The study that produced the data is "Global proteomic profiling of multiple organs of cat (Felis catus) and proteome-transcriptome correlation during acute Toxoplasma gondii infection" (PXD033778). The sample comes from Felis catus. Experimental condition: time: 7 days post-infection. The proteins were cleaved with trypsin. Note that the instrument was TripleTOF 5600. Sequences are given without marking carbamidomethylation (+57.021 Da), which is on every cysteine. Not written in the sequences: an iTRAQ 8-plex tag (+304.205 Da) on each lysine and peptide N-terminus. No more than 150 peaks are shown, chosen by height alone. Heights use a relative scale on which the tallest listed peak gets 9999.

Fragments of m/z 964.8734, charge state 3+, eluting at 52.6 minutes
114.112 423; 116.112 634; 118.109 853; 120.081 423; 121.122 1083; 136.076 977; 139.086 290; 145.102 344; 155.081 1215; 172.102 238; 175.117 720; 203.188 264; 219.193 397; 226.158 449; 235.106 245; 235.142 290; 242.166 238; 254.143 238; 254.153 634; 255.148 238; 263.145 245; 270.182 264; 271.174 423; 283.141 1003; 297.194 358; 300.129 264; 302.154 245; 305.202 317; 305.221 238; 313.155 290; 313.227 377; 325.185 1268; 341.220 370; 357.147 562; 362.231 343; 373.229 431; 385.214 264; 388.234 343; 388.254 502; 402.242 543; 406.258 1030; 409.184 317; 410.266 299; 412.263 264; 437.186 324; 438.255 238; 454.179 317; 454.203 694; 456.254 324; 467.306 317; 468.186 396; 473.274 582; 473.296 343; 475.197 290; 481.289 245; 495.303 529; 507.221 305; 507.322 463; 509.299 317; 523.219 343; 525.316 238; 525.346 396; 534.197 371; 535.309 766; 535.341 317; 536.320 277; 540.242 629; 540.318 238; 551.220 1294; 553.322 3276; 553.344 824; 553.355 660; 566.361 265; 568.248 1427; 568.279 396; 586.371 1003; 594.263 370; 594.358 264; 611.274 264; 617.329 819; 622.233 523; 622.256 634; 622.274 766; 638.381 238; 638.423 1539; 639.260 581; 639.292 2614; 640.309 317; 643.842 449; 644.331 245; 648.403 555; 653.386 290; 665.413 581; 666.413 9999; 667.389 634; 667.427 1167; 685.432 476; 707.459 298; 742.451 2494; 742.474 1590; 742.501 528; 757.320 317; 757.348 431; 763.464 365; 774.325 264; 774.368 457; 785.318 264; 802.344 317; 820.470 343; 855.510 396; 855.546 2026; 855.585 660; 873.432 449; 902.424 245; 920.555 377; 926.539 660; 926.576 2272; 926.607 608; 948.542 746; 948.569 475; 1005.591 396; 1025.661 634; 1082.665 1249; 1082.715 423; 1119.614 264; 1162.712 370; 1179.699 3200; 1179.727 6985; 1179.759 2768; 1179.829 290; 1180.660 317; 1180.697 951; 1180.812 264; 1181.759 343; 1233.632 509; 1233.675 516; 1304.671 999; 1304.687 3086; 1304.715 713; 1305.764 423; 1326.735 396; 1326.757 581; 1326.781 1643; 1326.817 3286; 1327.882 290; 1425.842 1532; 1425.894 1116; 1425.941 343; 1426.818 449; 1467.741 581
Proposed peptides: {"TFIPGQGNNAYVFPGVALGVIAGGIR": "99%"}
PTMs: only the fixed ones
Error: +0.7 ppm
Matched intensity: 51%
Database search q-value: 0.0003
Protein's organism: Felis catus
Observed mass: 2891.598 Da
Peak labels:
m/z 175.117: y1+ +R
m/z 402.242: y4+ +GGI
m/z 473.274: y5+ +A
m/z 586.371: y6+ +I
m/z 685.432: y7+ +V
m/z 742.451: y8+ +G
m/z 855.546: y9+ +L
m/z 926.576: y10+ +A
m/z 1025.661: y11+ +V
m/z 1082.665: y12+ +G
m/z 1179.727: y13+ +P
m/z 1326.781: y14+ +F
m/z 1425.842: y15+ +V
m/z 406.258: b1+ +T
m/z 553.322: b2+ +F
m/z 666.413: b3+ +I
m/z 763.464: b4+ +P
m/z 820.470: b5+ +G
m/z 948.542: b6+ +Q
m/z 1119.614: b8+ +GN
m/z 1233.632: b9+ +N
m/z 1304.687: b10+ +A
m/z 1467.741: b11+ +Y
m/z 271.174: y2-NH3+
m/z 385.214: y4-NH3+
m/z 456.254: y5-NH3+
m/z 1162.712: y13-NH3+
m/z 535.309: b2-H2O+
m/z 648.403: b3-H2O+
m/z 638.423: a3+
m/z 155.081: internal-PG
m/z 235.106: internal-AY
m/z 270.182: internal-LGV
m/z 283.141: internal-PGQ
m/z 300.129: internal-QGN
m/z 325.185: internal-PGVA
m/z 341.220: internal-GVAL
m/z 357.147: internal-GQGN
m/z 454.203: internal-PGQGN
m/z 568.248: internal-PGQGNN
m/z 136.076: imm(Y)
m/z 114.112: reporter
m/z 116.112: reporter
m/z 118.109: reporter
m/z 121.122: reporter